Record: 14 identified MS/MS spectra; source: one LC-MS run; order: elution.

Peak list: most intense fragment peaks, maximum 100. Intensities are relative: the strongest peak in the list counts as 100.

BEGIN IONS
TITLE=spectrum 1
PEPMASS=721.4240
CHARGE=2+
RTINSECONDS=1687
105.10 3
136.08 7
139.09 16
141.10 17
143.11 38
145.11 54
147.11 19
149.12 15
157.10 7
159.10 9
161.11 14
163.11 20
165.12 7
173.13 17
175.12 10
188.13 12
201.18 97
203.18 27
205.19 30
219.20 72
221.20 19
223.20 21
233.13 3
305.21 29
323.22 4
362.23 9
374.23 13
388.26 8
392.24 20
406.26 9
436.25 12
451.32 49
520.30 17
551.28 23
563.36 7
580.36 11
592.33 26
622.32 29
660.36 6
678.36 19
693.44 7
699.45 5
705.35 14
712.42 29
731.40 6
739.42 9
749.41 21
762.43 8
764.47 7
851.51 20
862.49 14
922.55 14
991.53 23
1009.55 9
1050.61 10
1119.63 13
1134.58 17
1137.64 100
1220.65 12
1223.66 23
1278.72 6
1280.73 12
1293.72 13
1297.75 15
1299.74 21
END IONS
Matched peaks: 451.32 is y1 +K[iTRAQ8plex]; 580.36 is y2 +E; 693.44 is y3 +L; 851.51 is y5 +SA; 922.55 is y6 +A; 1050.61 is y7 +Q; 392.24 is b1 +[iTRAQ8plex]-S; 520.30 is b2 +Q; 749.41 is b5 +ASA; 862.49 is b6 +L; 991.53 is b7 +E; 374.23 is y4-NH3++; 660.36 is b4-H2O; 731.40 is b5-H2O; 712.42 is p-H2O++; 305.21 is tag ion
Interpretation: [iTRAQ8plex]-SQASALEK[iTRAQ8plex]
Reliability: 0.99
Next best: n/a
Elemental formula: C48[13C]14H108N16[15N]2O20

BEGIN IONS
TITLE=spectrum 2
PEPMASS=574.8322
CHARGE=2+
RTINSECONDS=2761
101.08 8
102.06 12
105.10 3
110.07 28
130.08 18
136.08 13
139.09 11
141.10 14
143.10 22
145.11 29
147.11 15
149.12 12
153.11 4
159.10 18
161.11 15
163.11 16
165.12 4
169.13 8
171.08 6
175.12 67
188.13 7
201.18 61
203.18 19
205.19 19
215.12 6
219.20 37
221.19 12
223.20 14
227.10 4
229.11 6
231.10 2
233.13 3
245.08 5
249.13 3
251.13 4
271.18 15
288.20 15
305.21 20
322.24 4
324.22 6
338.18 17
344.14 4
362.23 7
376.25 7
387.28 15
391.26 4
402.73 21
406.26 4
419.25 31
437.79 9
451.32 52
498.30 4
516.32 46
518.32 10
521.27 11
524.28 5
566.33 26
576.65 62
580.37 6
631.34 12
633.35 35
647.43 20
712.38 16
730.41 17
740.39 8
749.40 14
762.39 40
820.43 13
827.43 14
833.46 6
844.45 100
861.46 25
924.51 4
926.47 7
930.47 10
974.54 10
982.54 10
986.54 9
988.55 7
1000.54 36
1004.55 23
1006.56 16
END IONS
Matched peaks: 175.12 is y1 +R; 288.20 is y2 +L; 387.28 is y3 +V; 516.32 is y4 +E; 631.34 is y5 +D; 730.41 is y6 +V; 419.25 is b1 +[iTRAQ8plex]-N; 518.32 is b2 +V; 633.35 is b3 +D; 762.39 is b4 +E; 861.46 is b5 +V; 974.54 is b6 +L; 271.18 is y2-NH3; 498.30 is y4-H2O; 391.26 is a1; 833.46 is a5; 566.33 is p-NH3++; 344.14 is int(VDE); 305.21 is tag ion
Interpretation: [iTRAQ8plex]-NVDEVLR
Reliability: 0.99
Next best: n/a
Elemental formula: C42[13C]7H85N14[15N]O16

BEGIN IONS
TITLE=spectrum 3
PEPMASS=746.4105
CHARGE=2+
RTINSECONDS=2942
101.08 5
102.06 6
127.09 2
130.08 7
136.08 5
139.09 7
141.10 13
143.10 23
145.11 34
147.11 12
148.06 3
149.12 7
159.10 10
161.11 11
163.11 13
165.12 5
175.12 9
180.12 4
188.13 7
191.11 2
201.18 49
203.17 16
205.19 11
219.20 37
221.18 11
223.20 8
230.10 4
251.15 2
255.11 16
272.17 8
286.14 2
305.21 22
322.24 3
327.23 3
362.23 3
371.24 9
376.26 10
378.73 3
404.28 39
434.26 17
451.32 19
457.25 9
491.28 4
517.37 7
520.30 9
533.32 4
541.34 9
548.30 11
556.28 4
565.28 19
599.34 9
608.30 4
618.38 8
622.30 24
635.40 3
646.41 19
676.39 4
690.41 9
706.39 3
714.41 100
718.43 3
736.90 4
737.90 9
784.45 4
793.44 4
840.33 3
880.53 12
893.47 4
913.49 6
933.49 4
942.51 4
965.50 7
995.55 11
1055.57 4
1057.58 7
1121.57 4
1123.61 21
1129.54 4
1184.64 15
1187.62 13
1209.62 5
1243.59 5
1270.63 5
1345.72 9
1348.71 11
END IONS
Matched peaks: 175.12 is y1 +R; 272.17 is y2 +P; 371.24 is y3 +V; 599.34 is y5 +VE; 548.30 is b2 +[iTRAQ8plex]-QD; 893.47 is b5 +M[Oxidation]VV; 1121.57 is b7 +VE; 880.53 is y8-CH4SO; 995.55 is y9-CH4SO; 520.30 is a2; 714.41 is p-CH4SO++; 737.90 is p-NH3++; 305.21 is tag ion
Interpretation: [iTRAQ8plex]-QDM[Oxidation]VVVEVPR
Reliability: 0.90
Next best: n/a
Elemental formula: C57[13C]7H110N17[15N]O20S

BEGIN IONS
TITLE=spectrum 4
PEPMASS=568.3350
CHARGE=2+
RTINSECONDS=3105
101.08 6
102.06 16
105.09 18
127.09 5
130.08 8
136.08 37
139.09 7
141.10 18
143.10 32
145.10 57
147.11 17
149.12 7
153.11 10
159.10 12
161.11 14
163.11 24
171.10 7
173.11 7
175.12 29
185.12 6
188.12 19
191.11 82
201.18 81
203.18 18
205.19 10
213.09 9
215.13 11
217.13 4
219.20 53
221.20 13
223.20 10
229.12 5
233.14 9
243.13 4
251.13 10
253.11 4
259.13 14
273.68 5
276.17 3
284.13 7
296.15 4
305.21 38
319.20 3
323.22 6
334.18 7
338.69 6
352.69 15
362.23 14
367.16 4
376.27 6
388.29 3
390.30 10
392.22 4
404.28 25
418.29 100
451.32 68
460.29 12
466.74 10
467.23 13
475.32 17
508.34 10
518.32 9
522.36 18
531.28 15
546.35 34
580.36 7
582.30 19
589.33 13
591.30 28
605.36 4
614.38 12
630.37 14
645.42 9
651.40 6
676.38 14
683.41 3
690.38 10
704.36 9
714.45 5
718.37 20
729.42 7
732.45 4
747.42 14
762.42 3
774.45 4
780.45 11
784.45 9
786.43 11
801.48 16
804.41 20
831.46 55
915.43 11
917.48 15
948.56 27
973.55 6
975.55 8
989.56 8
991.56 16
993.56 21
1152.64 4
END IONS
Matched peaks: 175.12 is y1 +R; 276.17 is y2 +T; 460.29 is y4 +AI; 589.33 is y5 +E; 718.37 is y6 +E; 418.29 is b1 +[iTRAQ8plex]-L; 676.38 is b3 +EE; 747.42 is b4 +A; 729.42 is b4-H2O; 390.30 is a1; 305.21 is tag ion
Interpretation: [iTRAQ8plex]-LEEAITR
Reliability: 0.90
Next best: n/a
Elemental formula: C42[13C]7H86N13[15N]O16

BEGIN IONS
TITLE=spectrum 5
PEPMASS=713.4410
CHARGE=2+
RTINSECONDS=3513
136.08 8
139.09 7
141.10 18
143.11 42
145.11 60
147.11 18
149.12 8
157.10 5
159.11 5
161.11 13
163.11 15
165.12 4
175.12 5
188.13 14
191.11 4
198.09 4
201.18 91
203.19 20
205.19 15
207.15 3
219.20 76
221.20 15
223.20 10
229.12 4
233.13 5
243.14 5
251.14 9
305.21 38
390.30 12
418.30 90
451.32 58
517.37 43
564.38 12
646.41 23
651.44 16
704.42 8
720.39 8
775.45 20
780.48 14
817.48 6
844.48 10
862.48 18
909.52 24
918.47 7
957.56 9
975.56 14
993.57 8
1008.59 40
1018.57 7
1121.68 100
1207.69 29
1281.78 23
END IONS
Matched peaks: 451.32 is y1 +K[iTRAQ8plex]; 651.44 is y3 +SL; 780.48 is y4 +E; 909.52 is y5 +E; 1008.59 is y6 +V; 418.30 is b1 +[iTRAQ8plex]-L; 517.37 is b2 +V; 646.41 is b3 +E; 775.45 is b4 +E; 862.48 is b5 +S; 975.56 is b6 +L; 844.48 is b5-H2O; 957.56 is b6-H2O; 390.30 is a1; 305.21 is tag ion
Interpretation: [iTRAQ8plex]-LVEESLK[iTRAQ8plex]
Reliability: 0.99
Next best: n/a
Elemental formula: C50[13C]14H112N14[15N]2O19

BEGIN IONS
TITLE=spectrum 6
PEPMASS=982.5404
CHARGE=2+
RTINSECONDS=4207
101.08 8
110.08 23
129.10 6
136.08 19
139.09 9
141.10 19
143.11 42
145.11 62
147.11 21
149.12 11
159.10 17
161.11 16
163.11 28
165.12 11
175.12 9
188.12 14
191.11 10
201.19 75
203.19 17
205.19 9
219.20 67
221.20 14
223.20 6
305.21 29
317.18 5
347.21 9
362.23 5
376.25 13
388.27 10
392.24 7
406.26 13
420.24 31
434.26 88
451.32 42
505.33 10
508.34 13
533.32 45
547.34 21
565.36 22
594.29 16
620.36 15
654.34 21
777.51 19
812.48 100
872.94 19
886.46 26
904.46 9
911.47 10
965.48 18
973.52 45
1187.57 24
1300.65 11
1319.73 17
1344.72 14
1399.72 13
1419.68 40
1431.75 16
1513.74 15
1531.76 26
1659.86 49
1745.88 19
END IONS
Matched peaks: 451.32 is y1 +K[iTRAQ8plex]; 565.36 is y2 +N; 777.51 is y4 +LV; 1344.72 is y8; 1431.75 is y9 +S; 434.26 is b1 +[iTRAQ8plex]-E; 533.32 is b2 +V; 620.36 is b3 +S; 886.46 is b5 +HE; 1187.57 is b7 +WD; 594.29 is b7++; 1300.65 is b8 +L; 1399.72 is b9 +V; 406.26 is a1; 505.33 is a2; 305.21 is tag ion
Interpretation: [iTRAQ8plex]-EVSHEWDLVNK[iTRAQ8plex]
Reliability: 0.99
Next best: n/a
Elemental formula: C74[13C]14H138N22[15N]2O26

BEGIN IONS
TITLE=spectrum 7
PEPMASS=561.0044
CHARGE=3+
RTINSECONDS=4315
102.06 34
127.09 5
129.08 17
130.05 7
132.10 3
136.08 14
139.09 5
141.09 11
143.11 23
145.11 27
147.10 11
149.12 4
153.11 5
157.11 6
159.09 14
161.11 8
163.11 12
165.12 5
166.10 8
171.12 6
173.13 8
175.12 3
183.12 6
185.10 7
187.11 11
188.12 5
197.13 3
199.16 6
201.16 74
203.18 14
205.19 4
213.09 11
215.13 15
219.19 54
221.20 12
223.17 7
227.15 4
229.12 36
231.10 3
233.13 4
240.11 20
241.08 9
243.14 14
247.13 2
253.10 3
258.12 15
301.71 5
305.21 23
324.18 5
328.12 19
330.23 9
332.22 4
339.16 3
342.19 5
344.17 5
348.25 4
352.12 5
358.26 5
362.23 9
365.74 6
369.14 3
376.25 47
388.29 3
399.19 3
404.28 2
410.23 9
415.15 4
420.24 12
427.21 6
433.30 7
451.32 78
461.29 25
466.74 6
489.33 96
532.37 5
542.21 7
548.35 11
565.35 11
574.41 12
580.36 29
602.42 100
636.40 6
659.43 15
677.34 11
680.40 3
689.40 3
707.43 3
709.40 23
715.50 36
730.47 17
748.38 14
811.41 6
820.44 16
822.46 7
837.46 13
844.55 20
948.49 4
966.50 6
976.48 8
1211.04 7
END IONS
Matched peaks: 451.32 is y1 +K[iTRAQ8plex]; 580.36 is y2 +E; 709.40 is y3 +E; 837.46 is y4 +Q; 966.50 is y5 +E; 376.25 is b1 +[iTRAQ8plex]-A; 489.33 is b2 +L; 602.42 is b3 +I; 715.50 is b4 +L; 844.55 is b5 +E; 820.44 is y4-NH3; 410.23 is y4-H2O++; 948.49 is y5-H2O; 348.25 is a1; 305.21 is tag ion
Interpretation: [iTRAQ8plex]-ALILEQEEK[iTRAQ8plex]
Reliability: 0.99
Next best: n/a
Elemental formula: C61[13C]14H129N17[15N]2O23

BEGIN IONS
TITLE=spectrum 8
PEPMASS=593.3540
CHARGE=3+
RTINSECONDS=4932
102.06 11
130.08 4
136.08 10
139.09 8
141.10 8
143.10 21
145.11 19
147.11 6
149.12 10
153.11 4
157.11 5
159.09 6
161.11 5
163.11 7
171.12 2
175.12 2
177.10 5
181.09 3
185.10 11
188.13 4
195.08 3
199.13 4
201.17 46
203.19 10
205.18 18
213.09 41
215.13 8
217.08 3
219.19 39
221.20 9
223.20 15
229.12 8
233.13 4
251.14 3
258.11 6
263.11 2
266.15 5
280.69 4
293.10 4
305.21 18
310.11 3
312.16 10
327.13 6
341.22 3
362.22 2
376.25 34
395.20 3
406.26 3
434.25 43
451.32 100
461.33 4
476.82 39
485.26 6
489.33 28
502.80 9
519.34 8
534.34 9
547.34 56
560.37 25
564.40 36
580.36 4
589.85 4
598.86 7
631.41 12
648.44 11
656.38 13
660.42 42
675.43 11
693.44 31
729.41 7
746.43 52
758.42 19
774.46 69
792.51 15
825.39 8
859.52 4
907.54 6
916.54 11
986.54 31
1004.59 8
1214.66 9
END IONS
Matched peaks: 451.32 is y1 +K[iTRAQ8plex]; 564.40 is y2 +I; 693.44 is y3 +E; 792.51 is y4 +V; 907.54 is y5 +D; 1004.59 is y6 +P; 502.80 is y6++; 434.25 is b1 +[iTRAQ8plex]-E; 547.34 is b2 +L; 660.42 is b3 +I; 774.46 is b4 +N; 986.54 is b6 +PD; 1214.66 is b8 +VE; 675.43 is y3-H2O; 406.26 is a1; 519.34 is a2; 341.22 is int(LIN); 305.21 is tag ion
Interpretation: [iTRAQ8plex]-ELINPDVEIK[iTRAQ8plex]
Reliability: 0.99
Next best: n/a
Elemental formula: C66[13C]14H136N18[15N]2O24

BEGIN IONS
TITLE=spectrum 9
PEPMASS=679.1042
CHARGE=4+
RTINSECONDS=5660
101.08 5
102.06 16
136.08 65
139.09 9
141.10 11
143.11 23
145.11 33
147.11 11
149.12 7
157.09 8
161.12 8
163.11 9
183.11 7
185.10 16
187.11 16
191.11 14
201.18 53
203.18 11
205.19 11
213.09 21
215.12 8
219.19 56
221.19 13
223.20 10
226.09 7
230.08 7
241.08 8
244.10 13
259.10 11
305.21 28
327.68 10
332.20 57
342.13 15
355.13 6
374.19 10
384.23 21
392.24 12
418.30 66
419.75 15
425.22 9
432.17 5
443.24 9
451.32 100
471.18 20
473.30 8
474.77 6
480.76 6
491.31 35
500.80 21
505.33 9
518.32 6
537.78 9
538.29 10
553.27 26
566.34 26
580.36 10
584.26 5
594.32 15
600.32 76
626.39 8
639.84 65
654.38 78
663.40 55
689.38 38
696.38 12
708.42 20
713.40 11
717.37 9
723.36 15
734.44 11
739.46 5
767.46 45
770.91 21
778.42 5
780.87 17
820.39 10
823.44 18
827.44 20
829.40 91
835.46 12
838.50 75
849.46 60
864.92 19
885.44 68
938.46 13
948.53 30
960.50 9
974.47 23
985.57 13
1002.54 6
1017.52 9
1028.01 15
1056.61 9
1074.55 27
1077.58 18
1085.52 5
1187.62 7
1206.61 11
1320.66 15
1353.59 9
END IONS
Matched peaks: 451.32 is y1 +K[iTRAQ8plex]; 580.36 is y2 +E; 708.42 is y4 +GA; 823.44 is y5 +D; 960.50 is y6 +H; 480.76 is y6++; 1017.52 is y7 +G; 1074.55 is y8 +G; 537.78 is y8++; 1187.62 is y9 +I; 594.32 is y9++; 723.36 is y11++ +EE; 780.87 is y12++ +D; 829.40 is y13++ +P; 553.27 is y13+++; 864.92 is y14++ +A; 938.46 is y15++ +F; 491.31 is b2 +[iTRAQ8plex]-SV; 654.38 is b3 +Y; 767.46 is b4 +L; 838.50 is b5 +A; 985.57 is b6 +F; 1056.61 is b7 +A; 820.39 is y13-H2O++; 473.30 is b2-H2O; 626.39 is a3; 342.13 is int(PDE); 471.18 is int(PDEE); 136.08 is imm(Y); 305.21 is tag ion
Interpretation: [iTRAQ8plex]-SVYLAFAPDEEIGGHDGAEK[iTRAQ8plex]
Reliability: 0.99
Next best: n/a
Elemental formula: C107[13C]14H185N29[15N]2O39

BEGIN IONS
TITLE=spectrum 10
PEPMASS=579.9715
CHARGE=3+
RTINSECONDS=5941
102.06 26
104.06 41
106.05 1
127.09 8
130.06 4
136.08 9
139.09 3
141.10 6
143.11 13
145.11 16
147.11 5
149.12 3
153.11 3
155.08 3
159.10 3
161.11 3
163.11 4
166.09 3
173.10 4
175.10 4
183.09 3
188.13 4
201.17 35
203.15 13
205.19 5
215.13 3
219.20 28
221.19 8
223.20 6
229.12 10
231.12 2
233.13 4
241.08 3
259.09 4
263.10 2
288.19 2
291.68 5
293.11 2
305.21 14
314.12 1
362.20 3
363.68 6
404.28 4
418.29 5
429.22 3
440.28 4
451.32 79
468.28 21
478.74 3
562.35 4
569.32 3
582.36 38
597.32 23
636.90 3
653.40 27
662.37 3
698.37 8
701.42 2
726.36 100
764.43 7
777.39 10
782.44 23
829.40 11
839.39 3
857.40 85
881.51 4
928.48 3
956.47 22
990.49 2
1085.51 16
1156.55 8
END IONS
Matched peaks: 451.32 is y1 +K[iTRAQ8plex]; 582.36 is y2 +M; 291.68 is y2++; 653.40 is y3 +A; 782.44 is y4 +E; 881.51 is y5 +V; 468.28 is b1 +[iTRAQ8plex]-Y; 597.32 is b2 +E; 726.36 is b3 +E; 857.40 is b4 +M; 956.47 is b5 +V; 1085.51 is b6 +E; 1156.55 is b7 +A; 764.43 is y4-H2O; 839.39 is b4-H2O; 440.28 is a1; 569.32 is a2; 698.37 is a3; 829.40 is a4; 928.48 is a5; 229.12 is int(VE); 231.12 is int(MV); 241.08 is int(EE-H2O); 259.09 is int(EE); 136.08 is imm(Y); 305.21 is tag ion
Interpretation: [iTRAQ8plex]-YEEMVEAMK[iTRAQ8plex]
Reliability: 0.99
Next best: n/a
Elemental formula: C62[13C]14H124N16[15N]2O23S2

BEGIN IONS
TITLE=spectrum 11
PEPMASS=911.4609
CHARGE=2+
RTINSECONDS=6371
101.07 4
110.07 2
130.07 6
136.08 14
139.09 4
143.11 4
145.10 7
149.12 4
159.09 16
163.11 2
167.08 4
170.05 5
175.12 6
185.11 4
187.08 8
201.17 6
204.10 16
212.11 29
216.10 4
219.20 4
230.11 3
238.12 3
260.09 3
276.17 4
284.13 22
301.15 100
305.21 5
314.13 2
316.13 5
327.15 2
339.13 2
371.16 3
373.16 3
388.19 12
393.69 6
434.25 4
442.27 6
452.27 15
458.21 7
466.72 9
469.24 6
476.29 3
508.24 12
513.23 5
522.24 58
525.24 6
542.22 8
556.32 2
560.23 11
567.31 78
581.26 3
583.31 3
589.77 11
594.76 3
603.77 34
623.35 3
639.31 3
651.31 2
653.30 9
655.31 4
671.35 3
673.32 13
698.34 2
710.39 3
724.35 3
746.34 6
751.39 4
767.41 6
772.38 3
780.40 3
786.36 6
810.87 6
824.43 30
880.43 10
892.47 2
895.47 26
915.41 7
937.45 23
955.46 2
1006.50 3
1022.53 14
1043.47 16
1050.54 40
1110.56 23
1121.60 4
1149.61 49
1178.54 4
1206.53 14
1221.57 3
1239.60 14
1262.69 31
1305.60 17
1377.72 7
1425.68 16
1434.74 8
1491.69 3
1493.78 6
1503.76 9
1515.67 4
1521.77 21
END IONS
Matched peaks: 301.15 is y3 +PNA; 560.23 is y6 +DGS; 673.32 is y7 +I; 772.38 is y8 +V; 567.31 is b2 +[iTRAQ8plex]-FD; 751.39 is b4 +PS; 880.43 is b5 +E; 937.45 is b6 +G; 1050.54 is b7 +I; 1149.61 is b8 +V; 1262.69 is b9 +I; 1377.72 is b10 +D; 1434.74 is b11 +G; 1521.77 is b12 +S; 284.13 is y3-NH3; 371.16 is y4-NH3; 542.22 is y6-H2O; 655.31 is y7-H2O; 1503.76 is b12-H2O; 1493.78 is a12; 583.31 is int(PSEGIV); 305.21 is tag ion
Interpretation: [iTRAQ8plex]-FDPSEGIVIDGSPNA
Reliability: 0.99
Next best: n/a
Elemental formula: C73[13C]7H124N19[15N]O28

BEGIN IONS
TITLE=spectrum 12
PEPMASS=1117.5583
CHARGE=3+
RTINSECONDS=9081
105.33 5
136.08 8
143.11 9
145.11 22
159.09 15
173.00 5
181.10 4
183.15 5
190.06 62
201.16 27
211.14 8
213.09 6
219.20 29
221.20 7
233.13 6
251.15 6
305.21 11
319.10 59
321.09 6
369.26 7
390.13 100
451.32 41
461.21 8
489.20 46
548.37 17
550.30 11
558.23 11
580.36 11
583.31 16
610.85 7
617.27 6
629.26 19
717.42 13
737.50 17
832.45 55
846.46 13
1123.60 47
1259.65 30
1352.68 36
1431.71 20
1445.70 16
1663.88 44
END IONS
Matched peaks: 451.32 is y1 +K[iTRAQ8plex]; 580.36 is y2 +E; 717.42 is y3 +H; 846.46 is y4 +E; 1663.88 is y11; 832.45 is y11++; 1123.60 is y17++; 1259.65 is y20++ +GNT; 1352.68 is y21++ +W; 1431.71 is y23++ +SA; 190.06 is b1 +[Acetyl]-M[Oxidation]; 319.10 is b2 +E; 390.13 is b3 +A; 489.20 is b4 +V; 558.23 is b5-H2O; 629.26 is b6-H2O; 211.14 is int(PL); 159.09 is imm(W); 305.21 is tag ion
Interpretation: [Acetyl]-M[Oxidation]EAVSAWGNTPLASVDPEIHDLIEHEK[iTRAQ8plex]
Reliability: 0.90
Next best: n/a
Elemental formula: C140[13C]7H228N37[15N]O49S

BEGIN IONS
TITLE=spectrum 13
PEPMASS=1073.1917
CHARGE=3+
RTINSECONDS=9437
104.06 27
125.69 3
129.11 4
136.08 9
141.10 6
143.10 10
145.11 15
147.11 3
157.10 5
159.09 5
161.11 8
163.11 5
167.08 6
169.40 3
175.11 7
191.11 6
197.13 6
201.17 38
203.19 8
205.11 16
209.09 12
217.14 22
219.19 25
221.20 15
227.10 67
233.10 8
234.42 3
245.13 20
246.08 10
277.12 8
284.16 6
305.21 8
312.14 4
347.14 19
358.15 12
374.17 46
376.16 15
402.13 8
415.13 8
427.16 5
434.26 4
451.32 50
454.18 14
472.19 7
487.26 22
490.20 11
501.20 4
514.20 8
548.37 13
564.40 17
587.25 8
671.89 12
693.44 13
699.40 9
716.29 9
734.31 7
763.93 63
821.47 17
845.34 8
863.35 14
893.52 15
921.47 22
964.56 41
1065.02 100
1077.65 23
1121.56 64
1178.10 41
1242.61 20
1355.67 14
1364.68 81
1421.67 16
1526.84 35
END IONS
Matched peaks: 451.32 is y1 +K[iTRAQ8plex]; 564.40 is y2 +L; 693.44 is y3 +E; 893.52 is y5 +AE; 964.56 is y6 +A; 1077.65 is y7 +I; 671.89 is y9++ +HQ; 1526.84 is y11 +PS; 763.93 is y11++; 921.47 is y14++ +AED; 1065.02 is y17++ +GDD; 1121.56 is y18++ +L; 1178.10 is y19++ +L; 1242.61 is y20++ +E; 1364.68 is y22++ +PF; 376.16 is b3 +[Acetyl]-TTM; 490.20 is b4 +N; 587.25 is b5 +P; 734.31 is b6 +F; 863.35 is b7 +E; 1355.67 is y22-H2O++; 227.10 is b2-H2O; 358.15 is b3-H2O; 472.19 is b4-H2O; 845.34 is b7-H2O; 487.26 is int(PFEL); 104.06 is imm(M); 305.21 is tag ion
Interpretation: [Acetyl]-TTMNPFELLGDDAEDPSHQIAAEELK[iTRAQ8plex]
Reliability: 0.99
Next best: n/a
Elemental formula: C132[13C]7H217N34[15N]O50S

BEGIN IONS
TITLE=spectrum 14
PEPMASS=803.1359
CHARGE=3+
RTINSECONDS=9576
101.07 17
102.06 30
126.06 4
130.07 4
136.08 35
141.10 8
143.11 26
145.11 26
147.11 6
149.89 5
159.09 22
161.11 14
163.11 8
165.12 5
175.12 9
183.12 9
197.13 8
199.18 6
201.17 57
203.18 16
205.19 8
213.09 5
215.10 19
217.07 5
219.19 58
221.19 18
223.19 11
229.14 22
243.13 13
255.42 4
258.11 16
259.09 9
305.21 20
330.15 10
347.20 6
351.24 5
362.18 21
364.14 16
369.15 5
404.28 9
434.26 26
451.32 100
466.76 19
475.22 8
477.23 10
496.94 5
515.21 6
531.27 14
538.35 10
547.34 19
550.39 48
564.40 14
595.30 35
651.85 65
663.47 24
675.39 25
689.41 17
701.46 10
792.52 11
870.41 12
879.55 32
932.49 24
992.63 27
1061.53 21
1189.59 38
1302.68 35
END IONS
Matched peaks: 451.32 is y1 +K[iTRAQ8plex]; 550.39 is y2 +V; 663.47 is y3 +I; 792.52 is y4 +E; 879.55 is y5 +S; 992.63 is y6 +L; 434.26 is b1 +[iTRAQ8plex]-E; 547.34 is b2 +L; 675.39 is b3 +Q; 932.49 is b5 +QE; 1061.53 is b6 +E; 1189.59 is b7 +Q; 1302.68 is b8 +L; 515.21 is int(QQEE); 305.21 is tag ion
Interpretation: [iTRAQ8plex]-ELQQEEQLILSEIVK[iTRAQ8plex]
Reliability: 0.99
Next best: n/a
Elemental formula: C93[13C]14H183N25[15N]2O34

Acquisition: Species listed for the study: Lupinus albus and Lupinus mutabilis. The sample: material: embryonic axes; time: 96 h in vitro culture; medium: Heller medium. The digesting enzyme was trypsin. The spectra were recorded on Q Exactive.